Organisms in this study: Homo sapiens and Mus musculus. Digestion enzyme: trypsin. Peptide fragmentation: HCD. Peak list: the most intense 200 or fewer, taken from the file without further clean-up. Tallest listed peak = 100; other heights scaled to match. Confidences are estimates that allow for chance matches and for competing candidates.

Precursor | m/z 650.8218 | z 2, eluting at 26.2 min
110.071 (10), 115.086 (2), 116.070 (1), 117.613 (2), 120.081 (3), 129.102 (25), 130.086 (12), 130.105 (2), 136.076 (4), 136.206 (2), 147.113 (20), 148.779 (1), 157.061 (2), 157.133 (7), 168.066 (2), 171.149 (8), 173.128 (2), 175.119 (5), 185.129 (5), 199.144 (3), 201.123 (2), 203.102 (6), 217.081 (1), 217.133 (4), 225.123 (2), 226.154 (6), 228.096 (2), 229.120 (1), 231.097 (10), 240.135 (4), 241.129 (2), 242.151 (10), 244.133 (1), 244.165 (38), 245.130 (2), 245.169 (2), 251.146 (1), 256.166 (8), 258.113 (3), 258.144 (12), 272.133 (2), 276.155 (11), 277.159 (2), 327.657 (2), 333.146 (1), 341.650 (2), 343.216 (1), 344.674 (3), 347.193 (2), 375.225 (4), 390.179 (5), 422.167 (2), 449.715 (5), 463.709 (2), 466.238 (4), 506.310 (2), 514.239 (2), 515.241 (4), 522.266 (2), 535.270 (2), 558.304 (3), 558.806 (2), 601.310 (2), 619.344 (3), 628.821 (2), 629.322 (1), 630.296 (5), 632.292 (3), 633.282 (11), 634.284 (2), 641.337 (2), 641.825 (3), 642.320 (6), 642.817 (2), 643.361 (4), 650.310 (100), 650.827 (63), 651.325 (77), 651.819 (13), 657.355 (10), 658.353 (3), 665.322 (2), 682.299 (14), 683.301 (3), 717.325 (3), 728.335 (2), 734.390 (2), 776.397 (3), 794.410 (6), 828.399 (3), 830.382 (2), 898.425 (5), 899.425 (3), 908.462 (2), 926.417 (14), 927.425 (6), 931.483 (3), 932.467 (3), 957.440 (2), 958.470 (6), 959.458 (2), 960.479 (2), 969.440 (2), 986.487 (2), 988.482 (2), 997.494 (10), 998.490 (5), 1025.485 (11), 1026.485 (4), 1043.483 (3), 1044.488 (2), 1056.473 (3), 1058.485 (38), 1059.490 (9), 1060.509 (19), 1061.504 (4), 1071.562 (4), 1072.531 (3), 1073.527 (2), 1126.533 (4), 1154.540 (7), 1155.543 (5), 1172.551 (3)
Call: TRYTC[Carbamidomethyl]PFVEK
Chance of being right: 99%
Molecular formula: C58H89N15O17S | Calculated monoisotopic mass: 1299.6282 Da | Precursor mass error: +0.7 ppm | Matched intensity: 25% | Neutral mass: 1299.629 Da | Stretches of unproven order: T1-R2, Y3-T4
Peak annotations: y1-H2O 129.102, y1 147.113, b7 926.417, b5 682.299, y2-H2O 258.144, y1-NH3 130.086, y2 276.155, b8 1025.485, a8 997.494, b9 1154.540, b7 iso1 927.425, b6++ 390.179, a7 898.425, b9 iso1 1155.543, a8 iso1 998.490, b8 iso1 1026.485, imm(Y) 136.076, a9 1126.533, y3 375.225, y5 619.344, y8 1043.483, precursor-H2O++ 641.825, b5 iso1 683.301, a7 iso1 899.425, imm(F) 120.081, b7++ 463.709, b4 522.266, b2-NH3 241.129, y8 iso1 1044.488, y1-H2O iso1 130.105, b5++ 341.650, y2 iso1 277.159